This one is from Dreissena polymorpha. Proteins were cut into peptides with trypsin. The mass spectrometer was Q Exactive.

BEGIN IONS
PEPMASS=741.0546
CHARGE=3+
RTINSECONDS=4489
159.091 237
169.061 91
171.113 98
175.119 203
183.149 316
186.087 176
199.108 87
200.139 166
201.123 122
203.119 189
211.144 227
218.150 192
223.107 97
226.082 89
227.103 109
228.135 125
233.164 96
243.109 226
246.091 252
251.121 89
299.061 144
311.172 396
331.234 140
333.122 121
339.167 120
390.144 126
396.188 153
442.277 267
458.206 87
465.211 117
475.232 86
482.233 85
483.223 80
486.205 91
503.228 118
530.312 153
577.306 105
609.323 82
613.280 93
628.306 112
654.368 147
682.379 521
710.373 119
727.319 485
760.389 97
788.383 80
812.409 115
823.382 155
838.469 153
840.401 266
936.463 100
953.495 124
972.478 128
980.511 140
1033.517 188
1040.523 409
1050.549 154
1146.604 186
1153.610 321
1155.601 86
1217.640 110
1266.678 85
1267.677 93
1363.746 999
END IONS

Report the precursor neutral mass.
2220.142 Da. Working: subtract the proton mass 1.00728 from the m/z, then multiply by 3.

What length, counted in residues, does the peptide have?
Its length is 21 residues.

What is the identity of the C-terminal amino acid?
Lysine (K)

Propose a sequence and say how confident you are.
QGGLGSMNIPILSDKTYDIAK (very strong)

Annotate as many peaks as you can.
y12+: 1363.75
y12++: 682.38
b8-H2O+: 727.32
y9+: 1040.52
y10+: 1153.61
internal-IP-CO: 183.15
b9-H2O+: 840.40
internal-MN: 246.09
internal-IP: 211.14
b3+: 243.11
y2+: 218.15
b2+: 186.09
y2-H2O+: 200.14
b11-H2O+: 1050.55
b5-NH3+: 396.19
y7+: 838.47
y3+: 331.23
internal-GSMN: 390.14
internal-NI: 228.14
y8+: 953.50
y2-NH3+: 201.12
internal-SMN: 333.12
b4-NH3+: 339.17
y6+: 710.37
y10++: 577.31
y8-NH3+: 936.46
internal-GL: 171.11
b7-H2O+: 613.28
b2-NH3+: 169.06
b3-NH3+: 226.08
b6-H2O+: 482.23
y5+: 609.32
b6-NH3+: 483.22

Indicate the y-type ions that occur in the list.
y2, y3, y5, y6, y7, y8, y9, y10 and y12.

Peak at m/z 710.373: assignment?
m/z 710.373 represents y6+, namely the last 6 residues (TYDIAK), charge 1+.